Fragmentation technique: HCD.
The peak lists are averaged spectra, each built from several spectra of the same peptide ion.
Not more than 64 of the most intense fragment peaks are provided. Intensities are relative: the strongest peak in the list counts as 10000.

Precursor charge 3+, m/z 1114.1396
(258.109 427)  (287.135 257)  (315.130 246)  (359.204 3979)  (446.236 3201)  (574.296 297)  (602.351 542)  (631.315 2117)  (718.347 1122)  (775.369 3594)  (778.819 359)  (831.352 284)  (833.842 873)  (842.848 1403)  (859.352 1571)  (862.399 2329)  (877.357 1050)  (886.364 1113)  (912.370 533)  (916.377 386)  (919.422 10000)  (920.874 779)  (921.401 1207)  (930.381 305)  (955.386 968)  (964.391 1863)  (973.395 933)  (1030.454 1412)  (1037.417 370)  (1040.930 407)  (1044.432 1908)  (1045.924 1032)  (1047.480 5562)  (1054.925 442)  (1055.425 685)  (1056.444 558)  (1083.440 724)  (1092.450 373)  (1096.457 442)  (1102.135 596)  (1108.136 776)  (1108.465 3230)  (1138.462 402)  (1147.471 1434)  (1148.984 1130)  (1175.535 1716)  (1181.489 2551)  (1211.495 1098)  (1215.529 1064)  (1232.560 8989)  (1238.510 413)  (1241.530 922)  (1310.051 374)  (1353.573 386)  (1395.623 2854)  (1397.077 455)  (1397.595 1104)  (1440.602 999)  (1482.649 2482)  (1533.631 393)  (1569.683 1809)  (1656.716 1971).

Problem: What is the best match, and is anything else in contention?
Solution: SSTGQSSSHGQHGSGSSQSSSYGQQGSGSGQSPSR, probability 99%

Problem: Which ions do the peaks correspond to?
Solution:
y3	359.204
y4	446.236
y5	574.296
y6	631.315
y7	718.347
y8	775.369
y9	862.399
y10	919.422
y11	1047.480
y12	1175.535
y13	1232.560
y14	1395.623
y15	1482.649
y16	1569.683
y17	1656.716
y24^2+	1148.984
y26^2+	1241.530
y27^2+	1310.051
y28^2+	1353.573
y30^2+	1440.602
b9	859.352
b10	916.377
b11	1044.432
b12	1181.489
b13	1238.510
b17^2+	778.819
b18^2+	842.848
b19^2+	886.364
b21^2+	973.395
b22^2+	1054.925
b23^2+	1083.440
b24^2+	1147.471
b25^2+	1211.495
y11-NH3	1030.454
y13-NH3	1215.529
b3-H2O	258.109
b4-H2O	315.130
b18-H2O^2+	833.842
b19-H2O^2+	877.357
b20-H2O^2+	920.874
b21-H2O^2+	964.391
b22-H2O^2+	1045.924
b24-H2O^2+	1138.462
a9	831.352
precursor-H2O^3+	1108.136
precursor-NH3^3+	1108.465
int(TGQ)	287.135
b22^2+ 13C	1055.425

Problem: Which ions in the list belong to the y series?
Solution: y3, y4, y5, y6, y7, y8, y9, y10, y11, y12, y13, y14, y15, y16, y17, y24, y26, y27, y28 and y30.